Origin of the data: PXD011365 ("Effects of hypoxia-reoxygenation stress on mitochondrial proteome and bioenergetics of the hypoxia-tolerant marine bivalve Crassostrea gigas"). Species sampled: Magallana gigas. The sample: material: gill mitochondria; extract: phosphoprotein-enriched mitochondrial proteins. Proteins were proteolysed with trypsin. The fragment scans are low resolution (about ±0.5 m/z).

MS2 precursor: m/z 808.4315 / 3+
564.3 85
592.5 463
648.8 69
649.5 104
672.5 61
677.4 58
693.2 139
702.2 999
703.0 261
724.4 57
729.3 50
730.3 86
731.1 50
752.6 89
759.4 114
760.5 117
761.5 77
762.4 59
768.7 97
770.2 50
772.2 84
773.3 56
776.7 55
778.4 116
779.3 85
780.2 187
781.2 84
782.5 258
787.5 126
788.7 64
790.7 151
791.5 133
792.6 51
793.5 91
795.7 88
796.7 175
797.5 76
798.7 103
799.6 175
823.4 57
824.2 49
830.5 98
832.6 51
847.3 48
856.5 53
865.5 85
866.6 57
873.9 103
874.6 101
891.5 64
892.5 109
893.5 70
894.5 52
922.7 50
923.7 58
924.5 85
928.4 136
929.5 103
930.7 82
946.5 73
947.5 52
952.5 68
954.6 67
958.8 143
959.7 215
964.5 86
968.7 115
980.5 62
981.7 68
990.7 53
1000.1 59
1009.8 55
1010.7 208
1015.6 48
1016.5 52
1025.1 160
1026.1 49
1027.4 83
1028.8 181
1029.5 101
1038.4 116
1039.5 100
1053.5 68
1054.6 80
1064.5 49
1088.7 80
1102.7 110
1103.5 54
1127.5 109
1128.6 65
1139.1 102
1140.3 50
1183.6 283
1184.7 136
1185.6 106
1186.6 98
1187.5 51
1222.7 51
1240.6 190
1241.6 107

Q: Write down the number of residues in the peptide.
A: It contains 24 residues.

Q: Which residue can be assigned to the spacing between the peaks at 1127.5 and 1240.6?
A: The gap equals 113.1 and corresponds to leucine or isoleucine (L/I), which has a residue mass of 113.1.

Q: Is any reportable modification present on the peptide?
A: No.

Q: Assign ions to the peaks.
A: {"672.5": "y6+", "759.4": "y7+", "830.5": "y8+", "1015.6": "y10+", "592.5": "y12++", "648.8": "y13++", "730.3": "y14++", "780.2": "y15++", "1038.4": "y21++", "677.4": "b7+", "778.4": "b8+", "964.5": "b10+", "1127.5": "b11+", "1240.6": "b12+", "968.7": "b20++", "1025.1": "b21++", "1139.1": "b23++", "847.3": "b9-H2O+", "564.3": "b6+ or b11++", "1183.6": "y12+ or y23++", "1128.6": "b11+ isotope", "1241.6": "b12+ isotope"}

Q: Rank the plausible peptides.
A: GYQSAGLTSVYIPANAASALLDIK (prob. 99%)

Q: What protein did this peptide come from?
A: Transmembrane protein 8A (CGI_10026818, K1QLC4), residues 81 to 104; it is shared, with other genes numbering 3.